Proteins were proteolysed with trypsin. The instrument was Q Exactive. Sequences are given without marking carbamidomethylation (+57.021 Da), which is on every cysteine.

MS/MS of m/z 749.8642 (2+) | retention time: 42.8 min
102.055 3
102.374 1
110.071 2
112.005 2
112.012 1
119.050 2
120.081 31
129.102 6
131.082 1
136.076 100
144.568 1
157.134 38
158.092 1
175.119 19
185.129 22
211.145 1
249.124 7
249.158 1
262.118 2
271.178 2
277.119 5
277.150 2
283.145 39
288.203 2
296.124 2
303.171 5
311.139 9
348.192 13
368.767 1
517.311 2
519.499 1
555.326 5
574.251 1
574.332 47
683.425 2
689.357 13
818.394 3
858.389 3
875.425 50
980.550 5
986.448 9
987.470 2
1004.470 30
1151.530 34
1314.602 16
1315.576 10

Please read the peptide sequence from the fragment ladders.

From precursor m/z 749.8642 and charge 2+, the neutral mass comes to 1497.714 Da.

From the C-terminus, the y series, with water plus one proton (19.018) as its origin:
y1 175.119: +156.101 = R
y2 288.203: +113.084 = L/I
y4 517.311: +229.108 = tentatively Q + T, order unknown
y5 574.332: +57.021 = G
y6 689.357: +115.025 = tentatively D
y7 818.394: +129.037 = E
y8 875.425: +57.031 = G
y9 1004.470: +129.045 = E
y10 1151.530: +147.060 = F
y11 1314.602: +163.072 = Y
Gap from the last y ion to MH+: 184.12 = tentatively A + L/I, order unknown

b ions in order from the N-terminus, measured from a proton (1.007):
b2 185.129: +184.122 = tentatively A + L/I, order unknown
b3 348.192: +163.063 = Y

From these steps alone: (184.122 Da)YFEGE(115.025 Da)G(229.108 Da)LR. I and L are not distinguished.

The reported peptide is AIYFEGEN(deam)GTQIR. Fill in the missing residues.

AI accounts for the 184.122 gap (calc. 184.121).
N(deam) accounts for the 115.025 gap (calc. 115.027).
TQ accounts for the 229.108 gap (calc. 229.106).
Calculated mass 1497.710 Da; observed 1497.714 Da.

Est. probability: 99%
Peak identities: 102.055 [E immonium], 120.081 [F immonium], 136.076 [Y immonium], 157.134 [a2], 158.092 [y1-NH3], 175.119 [y1], 185.129 [b2], 249.124 [int(FE-CO)], 271.178 [y2-NH3], 277.119 [int(FE)], 283.145 [int(YF-CO)], 288.203 [y2], 311.139 [int(YF)], 348.192 [b3], 517.311 [y4], 574.332 [y5], 689.357 [y6], 818.394 [y7], 858.389 [y8-NH3], 875.425 [y8], 986.448 [y9-H2O], 1004.470 [y9], 1151.530 [y10], 1314.602 [y11]